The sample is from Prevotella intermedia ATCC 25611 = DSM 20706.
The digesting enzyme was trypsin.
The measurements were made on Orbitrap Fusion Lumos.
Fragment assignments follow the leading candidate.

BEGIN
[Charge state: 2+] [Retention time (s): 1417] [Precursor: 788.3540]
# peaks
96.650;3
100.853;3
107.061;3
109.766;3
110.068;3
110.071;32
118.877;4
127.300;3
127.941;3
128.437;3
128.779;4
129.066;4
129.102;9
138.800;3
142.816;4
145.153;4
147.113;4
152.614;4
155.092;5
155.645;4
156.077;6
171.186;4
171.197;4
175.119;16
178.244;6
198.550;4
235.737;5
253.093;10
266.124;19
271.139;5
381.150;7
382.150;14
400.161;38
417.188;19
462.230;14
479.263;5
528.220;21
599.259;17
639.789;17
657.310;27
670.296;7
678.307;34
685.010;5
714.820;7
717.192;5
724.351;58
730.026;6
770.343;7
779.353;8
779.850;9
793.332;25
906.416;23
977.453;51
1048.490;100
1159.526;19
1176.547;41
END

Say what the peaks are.
175.119: y1 | 462.230: y4 | 678.307: y6 | 793.332: y7 | 906.416: y8 | 977.453: y9 | 1048.490: y10 | 1176.547: y11 | 657.310: y12^2+ | 714.820: y13^2+ | 400.161: b3 | 528.220: b4 | 599.259: b5 | 670.296: b6 | 1159.526: y11-NH3 | 382.150: b3-H2O | 779.353: p-H2O^2+ | 779.850: p-NH3^2+ | 253.093: internal DH | 266.124: internal HQ | 271.139: internal QAA | 381.150: internal DHQ | 110.071: imm(H)

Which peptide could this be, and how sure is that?
FDHQAALDSEGTER
P(correct): 99%
Alternative assignments: n/a